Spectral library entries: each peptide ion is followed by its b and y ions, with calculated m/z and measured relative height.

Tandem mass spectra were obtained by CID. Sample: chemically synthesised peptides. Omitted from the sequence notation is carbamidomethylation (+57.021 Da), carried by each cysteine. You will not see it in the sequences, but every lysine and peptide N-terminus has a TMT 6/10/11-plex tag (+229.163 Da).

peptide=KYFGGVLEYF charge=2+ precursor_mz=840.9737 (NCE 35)
329.150 2 y2
506.305 9 b5 2+
555.839 23 b6 2+
587.428 3 b1
612.381 26 b7 2+
676.903 100 b8 2+
750.491 2 b2
758.434 33 b9 2+
784.388 4 y7
897.560 2 b3
954.581 1 b4
1011.603 2 b5
1110.671 6 b6
1223.755 4 b7
1352.798 4 b8

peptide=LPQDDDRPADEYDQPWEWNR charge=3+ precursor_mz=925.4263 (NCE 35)
343.254 17 b1
440.307 6 b2
444.212 1 y6 2+
475.241 8 y3
535.277 7 b7 2+
565.754 1 y8 2+
568.366 3 b3
583.804 1 b8 2+
604.284 3 y4
619.322 3 b9 2+
647.286 2 y9 2+
676.836 49 b10 2+
683.393 22 b4
741.357 8 b11 2+
769.321 2 y11 2+
790.363 5 y5
798.419 48 b5
804.839 2 y12 2+
822.889 4 b12 2+
853.366 3 y13 2+
880.402 100 b13 2+
887.416 24 y6
913.446 13 b6
931.416 15 y14 2+
944.432 8 b14 2+
988.930 78 y15 2+
992.958 3 b15 2+
1015.474 50 y7
1046.443 19 y16 2+
1069.548 1 b7
1085.998 1 b16 2+
1103.957 2 y17 2+
1130.501 4 y8
1150.519 14 b17 2+
1216.512 43 y19 2+
1243.559 3 b18 2+
1293.565 6 y9
1300.580 3 b19 2+
1422.607 21 y10
1705.724 4 y13

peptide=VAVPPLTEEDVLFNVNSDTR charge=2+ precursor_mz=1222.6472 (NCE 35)
400.276 22 b2
499.344 48 b3
592.269 2 y5
596.397 1 b4
691.337 2 y6
805.380 5 y7
806.534 2 b6
907.581 1 b7
952.448 7 y8
973.479 50 y17 2+
1036.624 2 b8
1065.532 6 y9
1164.601 18 y10
1165.667 9 b9
1279.628 5 y11
1280.694 14 b10
1379.762 3 b11
1408.670 4 y12
1492.846 4 b12
1537.713 3 y13
1638.761 5 y14
1639.914 5 b13
1751.845 3 y15
1753.957 1 b14
1848.897 7 y16
1853.026 2 b15
1945.950 100 y17

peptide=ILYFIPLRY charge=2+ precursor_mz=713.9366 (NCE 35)
338.182 2 y2
343.254 51 b1
451.266 1 y3
456.338 44 b2
548.319 37 y4
619.402 42 b3
623.400 58 b8 2+
661.403 19 y5
766.470 75 b4
808.472 46 y6
879.554 100 b5
971.535 68 y7
976.607 1 b6
1084.619 99 y8
1089.691 10 b7

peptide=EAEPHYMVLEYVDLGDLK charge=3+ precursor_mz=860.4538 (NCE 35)
331.208 2 y4 2+
359.213 2 b1
376.276 30 y1
397.206 5 b5 2+
445.263 1 y6 2+
478.737 11 b6 2+
489.360 21 y2
544.258 13 b7 2+
559.292 10 b3
593.792 15 b8 2+
604.387 24 y3
640.850 2 y9 2+
650.334 19 b9 2+
661.408 62 y4
697.392 7 y10 2+
714.855 62 b10 2+
746.927 4 y11 2+
774.492 21 y5
793.404 8 b5
796.387 55 b11 2+
812.447 3 y12 2+
845.921 46 b12 2+
889.519 34 y6
903.435 100 b13 2+
956.468 5 b6
959.977 71 b14 2+
962.508 3 y14 2+
988.588 61 y7
1011.034 8 y15 2+
1046.001 40 b16 2+
1075.556 2 y16 2+
1087.508 3 b7
1102.543 48 b17 2+
1111.074 4 y17 2+
1151.651 12 y8
1186.576 2 b8
1280.694 6 y9
1299.661 2 b9
1393.778 5 y10

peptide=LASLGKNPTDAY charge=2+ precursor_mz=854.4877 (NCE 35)
343.254 4 b1
414.291 3 b2
501.323 5 b3
514.847 3 b6 2+
566.246 2 y5
571.869 5 b7 2+
614.407 3 b4
620.395 1 b8 2+
670.919 3 b9 2+
671.429 6 b5
680.289 2 y6
728.432 100 b10 2+
763.951 18 b11 2+
1028.687 2 b6
1037.547 2 y7
1094.568 5 y8
1142.730 5 b7
1207.652 1 y9
1294.684 3 y10
1365.721 3 y11

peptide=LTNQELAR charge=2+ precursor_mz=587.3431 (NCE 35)
175.119 15 y1
246.156 3 y2
308.674 1 y5 2+
343.254 35 b1
359.240 52 y3
416.220 2 y7 2+
444.302 11 b2
488.283 6 y4
558.345 16 b3
616.341 8 y5
686.403 23 b4
730.384 17 y6
815.446 100 b5
831.432 64 y7
928.530 30 b6
999.567 47 b7

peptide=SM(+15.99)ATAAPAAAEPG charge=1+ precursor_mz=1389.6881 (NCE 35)
464.238 1 b2
535.275 2 b3
612.299 4 y7
636.322 7 b4
683.336 2 y8
707.360 19 b5
778.397 59 b6
875.449 1 b7
946.487 9 b8
1017.524 17 b9
1088.561 24 b10
1217.603 100 b11
1314.656 2 b12

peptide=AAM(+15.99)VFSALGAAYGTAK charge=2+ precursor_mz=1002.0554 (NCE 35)
301.207 13 b1
372.244 20 b2
376.276 40 y1
447.313 13 y2
519.280 13 b3
548.361 7 y3
605.382 40 y4
618.348 20 b4
765.417 20 b5
768.445 47 y5
839.482 40 y6
852.449 20 b6
910.520 27 y7
923.486 47 b7
967.541 100 y8
1036.570 33 b8
1080.625 53 y9
1093.591 13 b9
1151.662 47 y10
1164.628 20 b10
1235.666 20 b11
1238.694 53 y11
1385.763 47 y12
1398.729 13 b12
1484.831 13 y13
1627.835 7 b15

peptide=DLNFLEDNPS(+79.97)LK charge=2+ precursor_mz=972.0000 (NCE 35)
345.197 6 b1
376.276 62 y1
458.281 9 b2
489.360 34 y2
572.324 9 b3
656.358 28 y3
686.342 6 y9 2+
719.393 12 b4
743.363 12 y10 2+
753.411 19 y4
799.905 19 y11 2+
832.477 22 b5
867.454 31 y5
961.519 9 b6
1076.546 100 b7
1190.589 44 b8
1224.607 3 y8
1371.676 3 y9
1567.724 6 b11
1598.803 6 y11

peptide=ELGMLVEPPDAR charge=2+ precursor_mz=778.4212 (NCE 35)
246.156 30 y2
359.213 9 b1
361.183 4 y3
472.297 7 b2
529.318 8 b3
555.289 77 y5
660.359 25 b4
684.331 5 y6
872.511 24 b6
896.484 6 y8
1001.554 100 b7
1027.524 3 y9
1084.546 10 y10
1098.607 1 b8
1195.659 2 b9
1197.630 6 y11
1310.686 31 b10
1381.724 1 b11

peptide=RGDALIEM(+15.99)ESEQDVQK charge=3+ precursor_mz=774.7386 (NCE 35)
279.664 12 b3 2+
371.724 6 b5 2+
376.276 28 y1
386.271 3 b1
428.266 9 b6 2+
492.787 25 b7 2+
504.334 53 y2
558.320 12 b3
566.305 6 b8 2+
603.403 56 y3
630.826 22 b9 2+
674.342 9 b10 2+
718.430 38 y4
738.864 38 b11 2+
742.441 19 b5
802.893 25 b12 2+
846.488 22 y5
847.429 9 y12 2+
855.525 12 b6
860.406 100 b13 2+
882.948 3 y13 2+
909.941 22 b14 2+
973.970 25 b15 2+
975.531 9 y6
984.568 12 b7
1062.563 19 y7
1191.605 3 y8
1338.641 3 y9